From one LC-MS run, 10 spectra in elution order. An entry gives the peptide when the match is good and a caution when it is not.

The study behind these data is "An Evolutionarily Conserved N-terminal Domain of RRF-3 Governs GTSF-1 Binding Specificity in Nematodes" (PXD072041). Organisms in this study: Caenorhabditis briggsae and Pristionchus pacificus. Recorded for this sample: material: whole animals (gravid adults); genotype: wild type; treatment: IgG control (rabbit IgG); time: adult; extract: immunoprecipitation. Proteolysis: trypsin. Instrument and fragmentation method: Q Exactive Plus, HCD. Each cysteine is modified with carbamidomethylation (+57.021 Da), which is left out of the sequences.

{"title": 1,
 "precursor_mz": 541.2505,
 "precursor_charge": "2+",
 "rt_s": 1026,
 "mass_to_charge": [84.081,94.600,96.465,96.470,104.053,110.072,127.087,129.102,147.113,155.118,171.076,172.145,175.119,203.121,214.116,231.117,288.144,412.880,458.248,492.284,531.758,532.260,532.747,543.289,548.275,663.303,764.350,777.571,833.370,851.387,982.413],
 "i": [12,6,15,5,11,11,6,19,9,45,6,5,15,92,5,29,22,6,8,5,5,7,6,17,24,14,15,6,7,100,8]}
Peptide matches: {"VMSTDGQSTR": "95%"}
Precursor error: -0.5 ppm
Bonds covered: 6 of 9
Protein: DnaJ homolog subfamily B member 13 (WBGene00092432, A0A2A6B720)
Protein positions: 1123-1132
Assigned peaks: 851.387 (y8) | 203.121 (a2) | 231.117 (b2) | 548.275 (y5) | 175.119 (y1) | 764.350 (y7) | 663.303 (y6) | 104.053 (imm. M) | 982.413 (y9) | 833.370 (y8-H2O) | 532.747 (prec-NH3++)

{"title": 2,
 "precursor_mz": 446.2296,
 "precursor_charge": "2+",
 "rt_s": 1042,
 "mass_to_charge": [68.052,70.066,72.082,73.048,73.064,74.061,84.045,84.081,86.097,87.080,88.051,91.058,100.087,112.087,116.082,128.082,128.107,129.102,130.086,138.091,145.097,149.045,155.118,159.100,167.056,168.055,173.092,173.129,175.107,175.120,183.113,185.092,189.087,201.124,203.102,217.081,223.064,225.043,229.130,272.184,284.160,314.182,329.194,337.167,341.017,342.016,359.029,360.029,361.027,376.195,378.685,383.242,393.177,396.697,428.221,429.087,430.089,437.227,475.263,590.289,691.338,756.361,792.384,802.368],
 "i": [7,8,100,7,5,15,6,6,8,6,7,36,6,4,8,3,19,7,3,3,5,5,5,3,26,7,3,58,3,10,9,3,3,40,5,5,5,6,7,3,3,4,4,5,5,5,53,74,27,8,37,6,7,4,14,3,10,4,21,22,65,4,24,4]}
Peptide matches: {"VTTDVNSR": "95%"}
Precursor error: -1.2 ppm
Bonds covered: 6 of 7
Protein: Vinculin (WBGene00276993, A0A2A6BYP4)
Protein positions: 232-239
Assigned peaks: 72.082 (imm. V) | 691.338 (y6) | 173.129 (a2) | 201.124 (b2) | 792.384 (y7) | 590.289 (y5) | 475.263 (y4) | 74.061 (imm. T) | 175.120 (y1) | 183.113 (b2-H2O) | 376.195 (y3) | 229.130 (y4-H2O++) | 337.167 (y6-H2O++) | 217.081 (int TD) | 203.102 (int TT) | 437.227 (prec-H2O++) | 112.087 (imm. R-NH3) | 396.697 (y7++) | 284.160 (b3-H2O) | 175.107 (int TT-CO) | 189.087 (int TD-CO) | 185.092 (int TT-H2O)

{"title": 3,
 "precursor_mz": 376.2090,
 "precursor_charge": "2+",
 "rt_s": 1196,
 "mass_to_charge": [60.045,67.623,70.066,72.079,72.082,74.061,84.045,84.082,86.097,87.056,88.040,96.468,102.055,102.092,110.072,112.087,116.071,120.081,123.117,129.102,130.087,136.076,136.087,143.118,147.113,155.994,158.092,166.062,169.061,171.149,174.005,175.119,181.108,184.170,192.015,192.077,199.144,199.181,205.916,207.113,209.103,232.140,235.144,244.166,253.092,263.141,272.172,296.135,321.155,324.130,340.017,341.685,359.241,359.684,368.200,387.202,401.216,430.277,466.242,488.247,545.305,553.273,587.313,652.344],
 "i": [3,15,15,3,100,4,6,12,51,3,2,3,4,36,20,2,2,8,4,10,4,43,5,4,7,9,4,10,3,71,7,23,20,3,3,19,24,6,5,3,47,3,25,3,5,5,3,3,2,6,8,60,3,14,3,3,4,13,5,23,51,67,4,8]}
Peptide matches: {"VVSGAYR": "55%", "another sequence or form": "45%"}
Assigned peaks: 72.082 (imm. V) | 171.149 (a2) | 553.273 (y5) | 136.076 (imm. Y) | 199.144 (b2) | 175.119 (y1) | 652.344 (y6) | 466.242 (y4) | 158.092 (y1-NH3) | 60.045 (imm. S) | 112.087 (imm. R-NH3) | 321.155 (y2-NH3)

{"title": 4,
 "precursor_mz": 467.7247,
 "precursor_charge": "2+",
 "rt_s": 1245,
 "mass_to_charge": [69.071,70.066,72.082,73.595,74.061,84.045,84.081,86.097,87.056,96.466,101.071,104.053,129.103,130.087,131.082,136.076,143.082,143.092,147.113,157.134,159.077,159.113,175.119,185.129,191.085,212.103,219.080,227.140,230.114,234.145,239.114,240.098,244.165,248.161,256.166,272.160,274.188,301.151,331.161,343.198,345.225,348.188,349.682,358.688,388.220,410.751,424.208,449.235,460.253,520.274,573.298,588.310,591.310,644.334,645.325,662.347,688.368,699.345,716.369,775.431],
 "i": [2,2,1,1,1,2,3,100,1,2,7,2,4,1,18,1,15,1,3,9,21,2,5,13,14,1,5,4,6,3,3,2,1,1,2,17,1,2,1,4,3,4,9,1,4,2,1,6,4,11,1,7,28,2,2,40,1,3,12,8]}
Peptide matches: {"SMQQDAVR": "98%"}
Precursor error: +1.1 ppm
Bonds covered: 7 of 7
Protein: Acetyl-CoA carboxylase (WBGene00095227, A0A2A6CU41)
Protein positions: 404-411
Assigned peaks: 191.085 (a2) | 716.369 (y6) | 349.682 (y6-H2O++) | 101.071 (imm. Q) | 588.310 (y5) | 175.119 (y1) | 219.080 (b2) | 460.253 (y4) | 345.225 (y3) | 699.345 (y6-NH3) | 84.045 (imm. Q-NH3) | 104.053 (imm. M) | 274.188 (y2) | 72.082 (imm. V) | 358.688 (y6++) | 424.208 (y7++)
Probable co-eluting peptide: SAIAAATNSK/2 at m/z 467.25, with 147.113 (y1) | 159.077 (b2) | 234.145 (y2) | 272.160 (b3) | 343.198 (b4) | 348.188 (y3) | 449.235 (y4) | 520.274 (y5) | 591.310 (y6) | 662.347 (y7) | 775.431 (y8)

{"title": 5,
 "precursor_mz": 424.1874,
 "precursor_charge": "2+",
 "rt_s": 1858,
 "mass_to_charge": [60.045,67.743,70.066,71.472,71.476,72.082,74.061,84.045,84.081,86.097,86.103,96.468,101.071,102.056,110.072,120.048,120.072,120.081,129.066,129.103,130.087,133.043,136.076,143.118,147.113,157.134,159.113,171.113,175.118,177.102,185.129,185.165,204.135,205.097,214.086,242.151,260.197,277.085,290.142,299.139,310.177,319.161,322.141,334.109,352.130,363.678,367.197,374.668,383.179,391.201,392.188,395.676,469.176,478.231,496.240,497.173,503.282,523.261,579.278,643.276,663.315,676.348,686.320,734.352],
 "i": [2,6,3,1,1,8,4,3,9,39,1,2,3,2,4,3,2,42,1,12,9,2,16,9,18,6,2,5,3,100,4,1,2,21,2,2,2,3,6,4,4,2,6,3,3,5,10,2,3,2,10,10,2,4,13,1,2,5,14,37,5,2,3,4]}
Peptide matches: {"GFM(+15.99)EGYK": "95%"}
Precursor error: +2.4 ppm
Bonds covered: 6 of 6
Protein: Fibronectin type-III domain-containing protein (WBGene00107389, A0A8R1UDF7)
Protein positions: 3925-3931
Assigned peaks: 177.102 (a2) | 120.081 (imm. F) | 643.276 (y5) | 205.097 (b2) | 147.113 (y1) | 136.076 (imm. Y) | 579.278 (y5-CH4SO) | 496.240 (y4) | 129.103 (y1-H2O) | 392.188 (prec-CH4SO++) | 395.676 (y6++) | 367.197 (y3) | 84.081 (imm. K-NH3) | 130.087 (y1-NH3) | 290.142 (y5-CH4SO++) | 322.141 (y5++) | 363.678 (y6-CH4SO++) | 310.177 (y2) | 478.231 (y4-H2O) | 334.109 (int M(+15.99)EG) | 277.085 (int M(+15.99)E) | 352.130 (b3) | 84.045 (imm. E-H2O) | 102.056 (imm. E) | 497.173 (int M(+15.99)EGY)

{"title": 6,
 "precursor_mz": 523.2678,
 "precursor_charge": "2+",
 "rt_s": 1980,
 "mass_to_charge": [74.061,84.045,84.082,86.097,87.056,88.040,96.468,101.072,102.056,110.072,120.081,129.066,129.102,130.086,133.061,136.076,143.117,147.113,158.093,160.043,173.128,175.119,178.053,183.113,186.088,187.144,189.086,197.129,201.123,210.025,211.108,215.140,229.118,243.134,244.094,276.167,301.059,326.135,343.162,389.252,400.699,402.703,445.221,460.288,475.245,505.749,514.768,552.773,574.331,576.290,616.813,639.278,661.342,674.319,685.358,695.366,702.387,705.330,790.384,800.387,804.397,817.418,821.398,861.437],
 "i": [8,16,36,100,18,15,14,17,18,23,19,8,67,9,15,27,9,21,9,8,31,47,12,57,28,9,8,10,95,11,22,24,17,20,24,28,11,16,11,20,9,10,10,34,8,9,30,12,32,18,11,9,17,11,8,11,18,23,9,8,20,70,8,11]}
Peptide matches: {"EVDQNALTR": "99%"}
Precursor error: +1.0 ppm
Bonds covered: 7 of 8
Protein: HECT-type E3 ubiquitin transferase (WBGene00112263, A0A2A6B974)
Protein positions: 170-178
Assigned peaks: 86.097 (imm. L/I) | 201.123 (a2) | 817.418 (y7) | 175.119 (y1) | 460.288 (y4) | 574.331 (y5) | 276.167 (y2) | 186.088 (int NA) | 244.094 (int DQ) | 215.140 (int LT) | 211.108 (b2-H2O) | 389.252 (y3) | 702.387 (y6) | 87.056 (imm. N) | 102.056 (a1) | 101.072 (imm. Q) | 229.118 (b2) | 326.135 (b3-H2O) | 84.045 (imm. E-H2O) | 88.040 (imm. D) | 343.162 (int VDQ) | 197.129 (int LT-H2O) | 639.278 (b6-H2O) | 158.093 (y1-NH3) | 187.144 (int LT-CO) | 400.699 (y7-NH3++) | 74.061 (imm. T) | 685.358 (y6-NH3) | 800.387 (y7-NH3)

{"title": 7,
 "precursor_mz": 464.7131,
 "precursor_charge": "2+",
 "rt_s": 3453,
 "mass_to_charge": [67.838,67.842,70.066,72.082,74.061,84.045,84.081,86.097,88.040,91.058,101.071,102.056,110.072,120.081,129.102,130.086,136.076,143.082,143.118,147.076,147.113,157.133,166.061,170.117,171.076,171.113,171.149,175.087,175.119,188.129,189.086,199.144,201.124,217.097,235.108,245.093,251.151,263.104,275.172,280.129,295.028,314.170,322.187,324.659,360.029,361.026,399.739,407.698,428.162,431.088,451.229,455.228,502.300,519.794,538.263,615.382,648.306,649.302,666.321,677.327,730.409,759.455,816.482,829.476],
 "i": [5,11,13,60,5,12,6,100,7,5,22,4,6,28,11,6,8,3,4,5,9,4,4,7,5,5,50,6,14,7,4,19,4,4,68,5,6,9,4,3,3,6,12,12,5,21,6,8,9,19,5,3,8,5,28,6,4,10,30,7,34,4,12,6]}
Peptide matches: {"DFQSEFR": "90%"}
Precursor error: +3.2 ppm
Bonds covered: 5 of 6
Protein: Glutathione S-transferase (WBGene00099367, A0A2A6B6X0)
Protein positions: 226-232
Assigned peaks: 235.108 (a2) | 666.321 (y5) | 120.081 (imm. F) | 538.263 (y4) | 101.071 (imm. Q) | 175.119 (y1) | 84.045 (imm. E-H2O) | 324.659 (y5-H2O++) | 322.187 (y2) | 263.104 (b2) | 88.040 (a1) | 451.229 (y3) | 245.093 (b2-H2O) | 102.056 (imm. E) | 648.306 (y5-H2O)

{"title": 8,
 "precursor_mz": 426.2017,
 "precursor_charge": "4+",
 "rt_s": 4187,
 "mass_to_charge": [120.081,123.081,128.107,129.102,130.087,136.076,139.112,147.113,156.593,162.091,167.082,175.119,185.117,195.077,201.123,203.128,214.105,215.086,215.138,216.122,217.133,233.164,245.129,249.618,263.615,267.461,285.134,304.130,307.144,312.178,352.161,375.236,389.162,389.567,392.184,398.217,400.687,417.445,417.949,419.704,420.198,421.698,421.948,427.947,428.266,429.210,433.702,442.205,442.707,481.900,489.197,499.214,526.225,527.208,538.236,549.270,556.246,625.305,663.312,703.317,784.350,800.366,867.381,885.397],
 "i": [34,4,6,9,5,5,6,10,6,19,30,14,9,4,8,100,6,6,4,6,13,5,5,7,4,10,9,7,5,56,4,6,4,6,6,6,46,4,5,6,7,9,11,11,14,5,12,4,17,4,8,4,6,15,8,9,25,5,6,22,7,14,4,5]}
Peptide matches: {"QMFHLSGTPFEDHR": "90%"}
Precursor error: +2.8 ppm
Bonds covered: 6 of 13
Protein: glutathione transferase (WBGene00273958, A0A2A6B6E7)
Protein positions: 439-452
Assigned peaks: 312.178 (y2) | 400.687 (y6++) | 120.081 (imm. F) | 556.246 (y4) | 703.317 (y5) | 442.707 (b8-H2O++) | 527.208 (b4-NH3) | 175.119 (y1) | 800.366 (y6) | 217.133 (int PF-CO) | 421.948 (prec-NH3++++) | 267.461 (y6+++) | 421.698 (prec-H2O++++) | 285.134 (int FH) | 538.236 (y4-H2O) | 489.197 (int PFED) | 201.123 (int LS) | 784.350 (b7-NH3) | 398.217 (int FHL) | 392.184 (b7-H2O++) | 214.105 (y3++) | 526.225 (b4-H2O) | 156.593 (y2++) | 245.129 (int PF) | 885.397 (b8-NH3) | 352.161 (y5++) | 389.162 (b3-H2O) | 442.205 (y7-H2O++) | 263.615 (b4-H2O++)

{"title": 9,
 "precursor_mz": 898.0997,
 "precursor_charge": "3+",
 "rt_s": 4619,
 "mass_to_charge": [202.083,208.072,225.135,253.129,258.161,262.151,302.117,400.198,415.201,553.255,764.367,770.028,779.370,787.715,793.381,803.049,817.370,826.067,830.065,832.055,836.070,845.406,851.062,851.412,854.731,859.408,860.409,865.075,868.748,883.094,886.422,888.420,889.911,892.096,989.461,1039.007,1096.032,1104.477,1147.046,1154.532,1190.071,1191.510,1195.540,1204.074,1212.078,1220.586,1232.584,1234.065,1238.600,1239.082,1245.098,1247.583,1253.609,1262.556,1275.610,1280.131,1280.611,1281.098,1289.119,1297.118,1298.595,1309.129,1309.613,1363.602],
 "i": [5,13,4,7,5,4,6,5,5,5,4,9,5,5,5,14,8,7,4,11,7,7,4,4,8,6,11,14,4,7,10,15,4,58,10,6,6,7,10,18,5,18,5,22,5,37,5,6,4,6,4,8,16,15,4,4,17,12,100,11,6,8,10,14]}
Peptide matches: unknown

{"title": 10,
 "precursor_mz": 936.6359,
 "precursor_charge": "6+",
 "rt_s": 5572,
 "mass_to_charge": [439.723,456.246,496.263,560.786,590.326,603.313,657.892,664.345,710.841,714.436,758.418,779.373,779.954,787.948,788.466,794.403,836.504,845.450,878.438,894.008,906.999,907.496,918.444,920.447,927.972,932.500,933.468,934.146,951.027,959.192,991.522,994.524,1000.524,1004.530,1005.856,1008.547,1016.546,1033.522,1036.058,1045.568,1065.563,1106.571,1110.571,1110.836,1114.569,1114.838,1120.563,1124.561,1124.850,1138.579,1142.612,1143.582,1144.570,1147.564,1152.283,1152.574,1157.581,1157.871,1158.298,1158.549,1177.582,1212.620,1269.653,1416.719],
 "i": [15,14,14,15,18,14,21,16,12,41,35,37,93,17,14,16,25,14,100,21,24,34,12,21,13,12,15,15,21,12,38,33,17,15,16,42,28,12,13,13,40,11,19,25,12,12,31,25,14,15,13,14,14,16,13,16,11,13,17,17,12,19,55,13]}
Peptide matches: none found